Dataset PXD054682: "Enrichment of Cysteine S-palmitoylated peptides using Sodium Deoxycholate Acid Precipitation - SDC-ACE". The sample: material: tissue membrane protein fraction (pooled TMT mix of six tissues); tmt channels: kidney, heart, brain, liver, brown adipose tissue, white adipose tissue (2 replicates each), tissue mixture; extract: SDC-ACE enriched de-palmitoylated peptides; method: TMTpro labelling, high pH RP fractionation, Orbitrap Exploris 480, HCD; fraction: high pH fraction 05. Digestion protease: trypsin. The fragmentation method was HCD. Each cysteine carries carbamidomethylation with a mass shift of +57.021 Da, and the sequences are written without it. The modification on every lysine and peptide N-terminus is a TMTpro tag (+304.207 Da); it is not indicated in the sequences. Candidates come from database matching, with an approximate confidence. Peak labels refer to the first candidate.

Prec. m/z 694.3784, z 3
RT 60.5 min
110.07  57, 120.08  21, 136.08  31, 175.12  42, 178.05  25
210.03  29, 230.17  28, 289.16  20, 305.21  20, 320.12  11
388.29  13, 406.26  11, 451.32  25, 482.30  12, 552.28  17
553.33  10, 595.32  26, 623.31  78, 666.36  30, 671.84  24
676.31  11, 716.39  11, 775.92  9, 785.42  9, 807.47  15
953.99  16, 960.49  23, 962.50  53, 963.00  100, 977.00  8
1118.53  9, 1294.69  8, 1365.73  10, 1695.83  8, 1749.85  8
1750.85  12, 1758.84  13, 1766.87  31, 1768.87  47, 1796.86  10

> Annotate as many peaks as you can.
175.12: y1 +R
289.16: y2 +N
482.30: y5^2 +KLE
1294.69: y8 +SED
1365.73: y9 +A
406.26: b1 +T
553.33: b2 +F
716.39: b3 +Y
1118.53: b7
775.92: b8^2 +K
120.08: imm F
136.08: imm Y
305.21: whole tag

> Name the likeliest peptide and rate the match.
#1 TFYASEDKLENR | confident

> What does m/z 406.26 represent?
The peak at m/z 406.26 comes from b1, that is, the first residue (T), charge 1+.

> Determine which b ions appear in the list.
b1, b2, b3, b7 and b8.

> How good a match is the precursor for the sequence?
A theoretical m/z of 694.3768 puts the error at +2.3 ppm.